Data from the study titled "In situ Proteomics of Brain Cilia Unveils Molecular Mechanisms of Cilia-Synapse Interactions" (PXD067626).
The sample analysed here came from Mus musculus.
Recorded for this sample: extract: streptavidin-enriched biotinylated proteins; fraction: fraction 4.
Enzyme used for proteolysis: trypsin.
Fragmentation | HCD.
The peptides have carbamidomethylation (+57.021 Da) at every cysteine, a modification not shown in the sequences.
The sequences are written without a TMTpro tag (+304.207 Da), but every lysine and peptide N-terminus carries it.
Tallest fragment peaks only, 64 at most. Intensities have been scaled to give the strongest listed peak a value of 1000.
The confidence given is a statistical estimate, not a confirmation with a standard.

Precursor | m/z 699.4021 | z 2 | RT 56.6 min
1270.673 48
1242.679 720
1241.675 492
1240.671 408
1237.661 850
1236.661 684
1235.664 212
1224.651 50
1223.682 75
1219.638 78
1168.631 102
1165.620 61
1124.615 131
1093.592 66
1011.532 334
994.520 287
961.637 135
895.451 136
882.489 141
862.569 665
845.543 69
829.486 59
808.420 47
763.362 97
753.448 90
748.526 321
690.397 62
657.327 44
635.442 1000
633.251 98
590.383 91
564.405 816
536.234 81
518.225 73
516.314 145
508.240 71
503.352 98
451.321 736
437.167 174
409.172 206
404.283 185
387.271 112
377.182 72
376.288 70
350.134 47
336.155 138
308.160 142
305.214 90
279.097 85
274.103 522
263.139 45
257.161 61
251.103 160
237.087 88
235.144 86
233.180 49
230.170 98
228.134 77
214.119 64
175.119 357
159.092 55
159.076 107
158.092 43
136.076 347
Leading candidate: VVSYEEIVR
Confidence in the match: near certain
PTMs: only the fixed ones
Formula: C57[13C]7H105N13[15N]2O19
Precursor mass error: +0.7 ppm
Matched intensity: 22%
From protein: ATP-dependent translocase ABCB1 (Abcb1a, P21447)
Residues: 1135-1143
Observed mass: 1396.790 Da
Residues whose order the peaks leave open: none
Peak labels:
- 175.119: y1
- 387.271: y3
- 516.314: y4
- 808.420: y6
- 895.451: y7
- 994.520: y8
- 404.283: b1
- 503.352: b2
- 590.383: b3
- 753.448: b4
- 882.489: b5
- 1011.532: b6
- 1124.615: b7
- 1223.682: b8
- 158.092: y1-NH3
- 257.161: y2-NH3
- 376.288: a1
- 690.397: precursor-H2O^2+
- 136.076: imm(Y)
- 305.214: intact tag